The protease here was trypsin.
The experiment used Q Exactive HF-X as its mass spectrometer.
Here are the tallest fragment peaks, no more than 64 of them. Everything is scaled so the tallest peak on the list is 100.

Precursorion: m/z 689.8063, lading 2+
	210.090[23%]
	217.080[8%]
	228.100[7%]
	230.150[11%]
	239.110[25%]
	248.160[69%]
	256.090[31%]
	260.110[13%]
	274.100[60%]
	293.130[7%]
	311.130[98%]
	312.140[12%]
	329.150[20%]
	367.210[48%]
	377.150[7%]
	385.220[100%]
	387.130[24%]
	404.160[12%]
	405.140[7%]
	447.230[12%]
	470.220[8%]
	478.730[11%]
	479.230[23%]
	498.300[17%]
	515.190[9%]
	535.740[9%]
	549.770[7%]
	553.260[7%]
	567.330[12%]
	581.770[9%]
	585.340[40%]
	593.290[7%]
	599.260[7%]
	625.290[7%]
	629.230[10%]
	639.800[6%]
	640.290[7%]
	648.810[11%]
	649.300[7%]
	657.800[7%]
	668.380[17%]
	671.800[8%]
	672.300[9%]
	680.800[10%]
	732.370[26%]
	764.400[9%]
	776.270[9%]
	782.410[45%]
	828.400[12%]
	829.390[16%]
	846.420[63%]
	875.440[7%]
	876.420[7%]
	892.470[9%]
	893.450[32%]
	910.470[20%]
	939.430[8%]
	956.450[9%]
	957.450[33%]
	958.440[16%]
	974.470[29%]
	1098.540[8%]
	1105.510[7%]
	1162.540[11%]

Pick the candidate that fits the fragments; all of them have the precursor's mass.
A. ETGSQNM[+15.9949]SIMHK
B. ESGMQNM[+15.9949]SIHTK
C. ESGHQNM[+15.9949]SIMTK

(B)
The matched b and y ions number 2 for A, 15 for B and 8 for C.

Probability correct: 0.99
Peak identities: 217.080 -> b2+, 230.150 -> y2-H2O+, 248.160 -> y2+, 256.090 -> b3-H2O+, 274.100 -> b3+, 367.210 -> y3-H2O+, 377.150 -> a4+, 385.220 -> y3+, 387.130 -> b4-H2O+, 404.160 -> internal-SGMQ, 405.140 -> b4+, 478.730 -> y8-H2O++, 479.230 -> y8-NH3++, 498.300 -> y4+, 515.190 -> b5-H2O+, 549.770 -> y10-CH4SO++, 553.260 -> y9++, 567.330 -> y5-H2O+, 581.770 -> y10++, 585.340 -> y5+, 593.290 -> y11-CH4SO++, 625.290 -> y11++, 629.230 -> b6-H2O+, 680.800 -> p-H2O++, 732.370 -> y6+, 776.270 -> b7-H2O+, 782.410 -> y7-CH4SO+, 828.400 -> y7-H2O+, 829.390 -> y7-NH3+, 846.420 -> y7+, 910.470 -> y8-CH4SO+, 956.450 -> y8-H2O+, 957.450 -> y8-NH3+, 974.470 -> y8+, 1098.540 -> y10-CH4SO+, 1105.510 -> y9+, 1162.540 -> y10+